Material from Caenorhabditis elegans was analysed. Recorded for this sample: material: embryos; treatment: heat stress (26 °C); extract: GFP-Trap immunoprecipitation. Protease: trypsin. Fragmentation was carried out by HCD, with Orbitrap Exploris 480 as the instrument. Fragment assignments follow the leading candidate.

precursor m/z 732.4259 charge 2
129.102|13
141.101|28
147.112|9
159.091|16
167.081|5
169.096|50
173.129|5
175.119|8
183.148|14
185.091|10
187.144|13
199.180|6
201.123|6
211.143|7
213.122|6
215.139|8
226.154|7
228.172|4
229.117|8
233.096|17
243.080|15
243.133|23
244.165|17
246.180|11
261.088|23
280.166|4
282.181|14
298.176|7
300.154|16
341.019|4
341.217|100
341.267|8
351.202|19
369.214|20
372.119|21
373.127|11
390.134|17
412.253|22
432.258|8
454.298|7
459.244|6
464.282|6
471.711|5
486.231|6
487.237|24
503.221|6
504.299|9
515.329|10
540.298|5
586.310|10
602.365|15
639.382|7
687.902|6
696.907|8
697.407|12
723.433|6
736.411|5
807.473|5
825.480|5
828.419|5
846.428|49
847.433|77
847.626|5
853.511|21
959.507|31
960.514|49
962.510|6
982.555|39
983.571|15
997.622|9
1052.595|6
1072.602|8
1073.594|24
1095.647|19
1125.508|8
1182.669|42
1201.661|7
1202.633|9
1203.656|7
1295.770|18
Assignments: y1 +K 147.112, y2 +P 244.165, y3 +P 341.217, y4 +A 412.253, y6 +QV 639.382, y8 +TI 853.511, y9 +E 982.555, y10 +I 1095.647, y11 +S 1182.669, y13^2 +PL 696.907, b2 +AP 169.096, b3 +L 282.181, b4 +S 369.214, b10 1052.595, y1-H2O 129.102, y2-H2O 226.154, y13-H2O^2 687.902, b4-H2O 351.202, b5-H2O 464.282, b12-NH3 1203.656, a2 141.101, PLS-H2O internal 280.166, PLS internal 298.176, PLSIE internal 540.298, y13^2+i 697.407
Possible identities:
  APLSIETIQVAPPK [high, 99%]
PTMs: none
Chemical formula: C67H114N16O20
Intensity explained: 40%
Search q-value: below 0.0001
Protein match: Alcohol dehydrogenase class-3 (adh-5, Q17335)
Residues: 21-34
Stretches of unproven order: T7-I8, Q9-V10